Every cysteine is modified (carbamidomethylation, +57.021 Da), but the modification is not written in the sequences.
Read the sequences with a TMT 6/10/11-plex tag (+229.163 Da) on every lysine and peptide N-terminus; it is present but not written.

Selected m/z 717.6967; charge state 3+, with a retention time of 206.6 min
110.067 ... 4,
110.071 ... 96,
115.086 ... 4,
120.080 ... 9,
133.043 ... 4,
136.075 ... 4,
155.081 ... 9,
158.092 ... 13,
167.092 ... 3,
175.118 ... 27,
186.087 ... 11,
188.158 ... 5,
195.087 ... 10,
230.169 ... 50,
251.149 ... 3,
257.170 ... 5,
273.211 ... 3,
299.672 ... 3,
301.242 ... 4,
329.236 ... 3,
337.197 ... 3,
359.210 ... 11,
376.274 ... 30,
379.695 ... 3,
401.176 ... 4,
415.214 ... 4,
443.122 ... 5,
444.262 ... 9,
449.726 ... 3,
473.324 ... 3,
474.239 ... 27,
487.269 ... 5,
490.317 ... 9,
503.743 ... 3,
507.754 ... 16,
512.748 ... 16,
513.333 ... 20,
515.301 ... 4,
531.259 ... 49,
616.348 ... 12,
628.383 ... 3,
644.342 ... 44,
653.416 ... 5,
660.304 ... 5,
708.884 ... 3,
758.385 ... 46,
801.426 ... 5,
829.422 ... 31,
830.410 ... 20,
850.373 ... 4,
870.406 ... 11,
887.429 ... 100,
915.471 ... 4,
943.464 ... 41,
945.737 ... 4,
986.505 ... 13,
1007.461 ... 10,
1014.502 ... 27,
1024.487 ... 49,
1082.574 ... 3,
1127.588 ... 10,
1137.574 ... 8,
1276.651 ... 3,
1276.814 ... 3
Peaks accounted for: y(1) +R 175.118 | y(5) 660.304 | y(7) +GL 830.410 | y(8) +G 887.429 | y(9) +H 1024.487 | y(9)++ 512.748 | y(10) +L 1137.574 | b(1) +E 359.210 | b(2) +D 474.239 | b(3) +G 531.259 | b(4) +I 644.342 | b(5) +N 758.385 | b(6) +A 829.422 | b(7) +N 943.464 | b(8) +A 1014.502 | b(9) +L 1127.588 | y(1)-NH3 158.092 | y(3)-NH3 401.176 | y(8)-NH3 870.406 | y(9)-NH3 1007.461 | y(9)-H2O++ 503.743 | a(4) 616.348 | a(6) 801.426 | a(7) 915.471 | a(8) 986.505 | internal-HG-CO 167.092 | internal-NA 186.087 | internal-HG 195.087 | internal-LH 251.149 | immonium H 110.071 | cleaved tag 230.169
Hits: {"EDGINANALHGGLNQNER": "99%"}
Modified residues: only the fixed ones
Formula: C85[13C]4H144N29[15N]O32
Error: +0.7 ppm
Cleavages seen: 13 of 17
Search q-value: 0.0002
Protein: RNA helicase (CHLRE_03g158750v5, A0A2K3DW82)
Protein positions: 397-414
Taxon: Chlamydomonas reinhardtii

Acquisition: Organism: Chlamydomonas reinhardtii. The study asks how the kinase CDKL5 (LF5) is activated by LF2 and how its loss changes cilia in Chlamydomonas. Purified flagella from wild type and lf5 mutant cells, along with CDKL5 mutant and rescued strains, were compared by TMT-labelled proteomics and phosphoproteomics. Each run holds a TMT mix of several strains. Flagella proteins separated by SDS-PAGE, in-gel trypsin digestion, TMT 6-plex labelling, high-pH reversed-phase fractionation (8 fractions) or Fe-NTA phosphopeptide enrichment; nanoLC C18 on Q Exactive Plus or Orbitrap Fusion. Sample details: method: TMT 6-plex, Q Exactive Plus. Peptides were produced with trypsin as the protease. Spectra were acquired by HCD fragmentation.